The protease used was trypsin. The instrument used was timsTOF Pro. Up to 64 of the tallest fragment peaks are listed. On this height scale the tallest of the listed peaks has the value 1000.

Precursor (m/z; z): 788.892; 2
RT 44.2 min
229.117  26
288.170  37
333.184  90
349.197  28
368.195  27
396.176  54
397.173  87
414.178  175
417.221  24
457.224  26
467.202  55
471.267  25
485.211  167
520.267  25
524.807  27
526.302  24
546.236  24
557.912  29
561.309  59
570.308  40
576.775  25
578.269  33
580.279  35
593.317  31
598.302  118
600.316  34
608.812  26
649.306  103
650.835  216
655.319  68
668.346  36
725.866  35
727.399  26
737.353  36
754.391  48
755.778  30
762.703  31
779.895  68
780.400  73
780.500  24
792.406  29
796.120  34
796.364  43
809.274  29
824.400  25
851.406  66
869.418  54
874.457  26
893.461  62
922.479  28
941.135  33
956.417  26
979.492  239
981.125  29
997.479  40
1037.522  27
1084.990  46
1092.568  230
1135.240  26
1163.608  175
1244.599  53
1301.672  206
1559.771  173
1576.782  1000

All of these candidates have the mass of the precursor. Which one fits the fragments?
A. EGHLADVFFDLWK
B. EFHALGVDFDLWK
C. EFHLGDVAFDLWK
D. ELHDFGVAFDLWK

Best fit: B
Counting the matched b and y ions gives 3 for A, 13 for B, 6 for C and 3 for D.

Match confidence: 0.99
Labelled peaks:
b3: 414.178
a4: 457.224
b4-H2O: 467.202
b4: 485.211
y4: 561.309
a5: 570.308
b5-H2O: 580.279
b5: 598.302
y11²⁺: 650.835
b6: 655.319
b7: 754.391
prec-H2O²⁺: 779.895
prec-H2O²⁺ 13C: 780.400
b8-H2O: 851.406
b8: 869.418
y7: 922.479
y8: 979.492
y9: 1092.568
y10: 1163.608
b11: 1244.599
prec: 1576.782